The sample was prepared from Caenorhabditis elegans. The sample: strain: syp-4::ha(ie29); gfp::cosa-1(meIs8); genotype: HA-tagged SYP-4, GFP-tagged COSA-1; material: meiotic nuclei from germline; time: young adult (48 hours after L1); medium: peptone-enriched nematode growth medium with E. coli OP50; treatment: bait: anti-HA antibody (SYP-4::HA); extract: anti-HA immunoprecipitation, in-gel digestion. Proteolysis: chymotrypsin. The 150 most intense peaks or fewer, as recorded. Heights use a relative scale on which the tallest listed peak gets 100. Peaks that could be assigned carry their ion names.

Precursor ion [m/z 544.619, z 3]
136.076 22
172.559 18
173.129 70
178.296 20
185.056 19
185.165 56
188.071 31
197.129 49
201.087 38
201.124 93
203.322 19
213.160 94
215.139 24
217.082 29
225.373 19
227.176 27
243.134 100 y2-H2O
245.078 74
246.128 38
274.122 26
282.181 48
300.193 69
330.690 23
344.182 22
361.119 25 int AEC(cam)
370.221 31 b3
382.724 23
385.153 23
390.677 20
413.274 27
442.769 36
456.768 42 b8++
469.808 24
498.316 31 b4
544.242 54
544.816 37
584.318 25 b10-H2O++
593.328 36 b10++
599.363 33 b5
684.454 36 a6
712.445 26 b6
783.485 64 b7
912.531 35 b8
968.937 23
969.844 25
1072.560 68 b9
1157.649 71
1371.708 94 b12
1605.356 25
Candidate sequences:
1. RNVKTIAEC(cam)LADEL (firm, 99%)
Modified residues: carbamidomethylation on C9; Monoisotopic mass: 1630.8349 Da; Share of listed intensity explained: 33%; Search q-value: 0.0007; Protein: Small ribosomal subunit protein uS7 (rps-5, P49041); Residues: 170-183; Taxon: Caenorhabditis elegans; Precursor neutral mass: 1630.835 Da